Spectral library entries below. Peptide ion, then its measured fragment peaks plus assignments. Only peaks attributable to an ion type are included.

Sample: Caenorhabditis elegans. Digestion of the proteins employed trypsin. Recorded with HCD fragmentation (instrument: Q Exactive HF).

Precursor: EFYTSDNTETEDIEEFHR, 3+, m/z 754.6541
1721.726	39 "y14"
1634.693	33 "y13"
1519.669	63 "y12"
1405.621	125 "y11"
1304.576	348 "y10"
1286.572	65 "y10-H2O"
1175.534	731 "y9"
1157.518	44 "y9-H2O"
1074.485	369 "y8"
1056.472	36 "y8-H2O"
993.430	90 "y16++"
984.913	76 "y16-NH3++"
984.415	50 "y16-H2O++"
945.442	475 "y7"
911.890	200 "y15++"
903.383	106 "y15-NH3++"
902.885	53 "y15-H2O++"
861.366	267 "y14++"
852.858	149 "y14-NH3++"
852.361	100 "y14-H2O++"
830.416	326 "y6"
817.850	163 "y13++"
809.343	67 "y13-NH3++"
808.843	41 "y13-H2O++"
760.336	112 "y12++"
751.830	68 "y12-NH3++"
751.331	43 "y12-H2O++"
717.332	581 "y5"
703.315	96 "y11++"
699.321	49 "y5-H2O"
694.312	79 "y11-H2O++"
652.793	48 "y10++"
643.787	54 "y10-H2O++"
588.290	295 "y4"
523.218	154 "b4-H2O"
473.226	40 "y7++"
459.246	285 "y3"
440.181	64 "b3"
422.171	153 "b3-H2O"
418.157	93 "internal TSDN"
415.711	34 "y6++"
346.124	79 "internal TED"
331.125	37 "internal DNT"
317.109	70 "internal SDN"
313.114	31 "internal DNT-H2O"
312.178	215 "y2"
304.114	31 "internal TSD"
286.103	56 "internal TSD-H2O"
277.118	407 "b2"
265.118	182 "internal YT"
259.107	172 "b2-H2O"
249.123	999 "a2"
247.108	77 "internal YT-H2O"
237.123	219 "internal YT-CO"
231.098	84 "internal TE"
230.077	50 "internal DN"
216.098	98 "internal NT"
213.087	55 "internal TE-H2O"
203.103	62 "internal TE-CO"
203.066	49 "internal SD"
198.087	31 "internal NT-H2O"
189.087	62 "internal TS"
175.119	283 "y1"
171.076	87 "internal TS-H2O"
161.092	46 "internal TS-CO"
Certainty: 99%

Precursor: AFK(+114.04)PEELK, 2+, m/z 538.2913
857.473	285 "y6"
839.466	28 "y6-H2O"
816.391	17 "b6"
615.335	933 "y5"
598.284	53 "internal K(+114.04)PEE"
597.326	32 "y5-H2O"
518.283	40 "y4"
502.774	101 "y7++"
469.229	98 "internal PEEL"
461.251	448 "b3"
443.241	31 "b3-H2O"
429.240	172 "y6++"
390.214	45 "internal FK(+114.04)"
389.239	60 "y3"
371.229	44 "y3-H2O"
356.145	154 "internal PEE"
271.140	85 "b4-NH3++"
260.197	181 "y2"
243.134	24 "internal EL"
242.187	19 "y2-H2O"
227.103	53 "internal PE"
219.113	107 "b2"
215.139	22 "internal EL-CO"
199.108	19 "internal PE-CO"
191.118	481 "a2"
147.113	175 "y1"
130.086	73 "y1-NH3"
129.102	225 "y1-H2O"
120.081	360 "imm. F"
102.055	36 "imm. E"
86.097	415 "imm. L/I"
84.081	999 "imm. K-NH3"
84.045	50 "imm. E-H2O"
Certainty: 99%